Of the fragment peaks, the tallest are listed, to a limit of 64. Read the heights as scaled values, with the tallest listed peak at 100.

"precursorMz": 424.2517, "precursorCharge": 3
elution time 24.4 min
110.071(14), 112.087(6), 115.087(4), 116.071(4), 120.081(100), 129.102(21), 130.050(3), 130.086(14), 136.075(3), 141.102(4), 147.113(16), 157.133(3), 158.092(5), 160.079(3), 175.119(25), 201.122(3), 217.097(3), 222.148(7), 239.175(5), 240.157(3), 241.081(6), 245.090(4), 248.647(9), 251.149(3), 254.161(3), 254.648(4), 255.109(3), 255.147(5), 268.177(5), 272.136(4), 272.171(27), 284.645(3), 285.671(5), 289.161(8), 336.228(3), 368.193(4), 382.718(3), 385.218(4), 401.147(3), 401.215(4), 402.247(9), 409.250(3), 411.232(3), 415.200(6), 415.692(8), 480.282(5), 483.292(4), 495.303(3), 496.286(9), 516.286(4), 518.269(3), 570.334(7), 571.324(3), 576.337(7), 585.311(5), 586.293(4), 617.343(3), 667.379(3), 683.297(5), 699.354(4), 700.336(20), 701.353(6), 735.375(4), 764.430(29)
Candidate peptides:
1. KRLD[Carbamidomethyl]IQEALK - 25%
2. K[Carbamidomethyl]RLDIQEALK - 10%
Localization is not certain.
Neutral mass: 1269.733 Da
Annotated peaks (top candidate): 147.11 -> y1+ +K, 570.33 -> b4+, 285.67 -> b4++, 129.10 -> y1-H2O+, 130.09 -> y1-NH3+, 268.18 -> b2-NH3+, 112.09 -> imm(R-NH3)

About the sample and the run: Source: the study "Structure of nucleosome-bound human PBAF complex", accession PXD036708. Sample species: Homo sapiens. Conditions of this sample: strain: Expi293F; material: purified recombinant PBAF complex bound to acetylated nucleosome; treatment: DSS cross-linking with ADP-BeF3. Protease for the digest: trypsin. Instrument: Q Exactive, HCD.